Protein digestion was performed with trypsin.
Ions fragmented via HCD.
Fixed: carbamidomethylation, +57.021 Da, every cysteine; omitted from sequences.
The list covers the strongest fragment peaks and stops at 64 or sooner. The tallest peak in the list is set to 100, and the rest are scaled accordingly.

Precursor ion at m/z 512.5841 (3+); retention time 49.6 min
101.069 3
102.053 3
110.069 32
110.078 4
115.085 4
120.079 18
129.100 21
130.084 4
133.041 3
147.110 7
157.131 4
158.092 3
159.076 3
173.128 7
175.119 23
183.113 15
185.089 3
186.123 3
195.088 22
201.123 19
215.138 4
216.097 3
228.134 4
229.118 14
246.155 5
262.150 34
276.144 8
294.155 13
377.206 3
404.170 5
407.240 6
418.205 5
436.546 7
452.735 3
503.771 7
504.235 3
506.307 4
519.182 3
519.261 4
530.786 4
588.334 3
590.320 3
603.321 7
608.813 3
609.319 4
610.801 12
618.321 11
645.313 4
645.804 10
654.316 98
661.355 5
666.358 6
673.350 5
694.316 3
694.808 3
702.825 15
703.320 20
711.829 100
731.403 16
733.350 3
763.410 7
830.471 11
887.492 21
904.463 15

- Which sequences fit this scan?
  LDSCRPGFGKNER
Est. probability: 0.99

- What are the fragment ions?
  102.053 immonium E, 120.079 immonium F, 158.092 y1-17, 175.119 y1, 186.123 GK internal, 201.123 a2, 229.118 b2, 404.170 SCR internal, 418.205 y3, 436.546 y11^3+, 452.735 y8^2+, 530.786 y9^2+, 603.321 y5, 610.801 y10^2+, 645.313 y11-18^2+, 645.804 y11-17^2+, 654.316 y11^2+, 702.825 y12-18^2+, 703.320 y12-17^2+, 711.829 y12^2+, 904.463 y8